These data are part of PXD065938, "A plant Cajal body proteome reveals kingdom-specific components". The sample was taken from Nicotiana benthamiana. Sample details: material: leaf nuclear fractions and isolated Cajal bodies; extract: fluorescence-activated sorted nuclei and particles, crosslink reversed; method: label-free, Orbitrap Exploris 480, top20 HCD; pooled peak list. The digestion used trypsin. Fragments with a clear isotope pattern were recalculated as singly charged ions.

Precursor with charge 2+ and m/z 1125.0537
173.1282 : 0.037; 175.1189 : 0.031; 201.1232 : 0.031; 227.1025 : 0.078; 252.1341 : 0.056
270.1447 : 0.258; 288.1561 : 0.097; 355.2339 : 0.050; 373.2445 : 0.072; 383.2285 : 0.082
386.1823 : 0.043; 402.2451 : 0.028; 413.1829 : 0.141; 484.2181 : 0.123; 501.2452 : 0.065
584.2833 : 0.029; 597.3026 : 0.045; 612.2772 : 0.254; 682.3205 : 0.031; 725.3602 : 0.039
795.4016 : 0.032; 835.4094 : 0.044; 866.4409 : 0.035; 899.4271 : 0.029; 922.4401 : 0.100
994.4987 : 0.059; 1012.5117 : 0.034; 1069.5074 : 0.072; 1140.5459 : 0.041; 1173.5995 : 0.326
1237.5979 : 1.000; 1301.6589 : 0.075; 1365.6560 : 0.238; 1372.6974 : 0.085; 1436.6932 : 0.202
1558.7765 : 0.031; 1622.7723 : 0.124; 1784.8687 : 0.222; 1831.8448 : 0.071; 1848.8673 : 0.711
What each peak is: 173.1282 (a(2)) | 175.1189 (y(1)) | 201.1232 (b(2)) | 227.1025 (int. PE) | 270.1447 (b(3)-H2O) | 288.1561 (b(3)) | 383.2285 (b(4)-H2O) | 386.1823 (int. WAQ) | 402.2451 (y(3)) | 413.1829 (int. PEW) | 484.2181 (int. PEWA) | 612.2772 (int. PEWAQ) | 795.4016 (b(7)-H2O) | 835.4094 (y(7)) | 866.4409 (b(8)-H2O) | 922.4401 (y(8)) | 994.4987 (b(9)-H2O) | 1012.5117 (b(9)) | 1069.5074 (y(9)) | 1140.5459 (y(10)) | 1173.5995 (y(11)-CH4SO) | 1237.5979 (y(11)) | 1301.6589 (y(12)-CH4SO) | 1365.6560 (y(12)) | 1372.6974 (y(13)-CH4SO) | 1436.6932 (y(13)) | 1558.7765 (y(14)-CH4SO) | 1622.7723 (y(14)) | 1784.8687 (y(16)-CH4SO) | 1831.8448 (y(16)-NH3) | 1848.8673 (y(16))
Sequence: ISSIPEWAQPAFSGM(+15.99)TQLNR - 99%
Chemical formula: C99H153N27O31S; Precursor error: -0.8 ppm; Matched intensity: 92%; Cleavages seen: 13 of 19; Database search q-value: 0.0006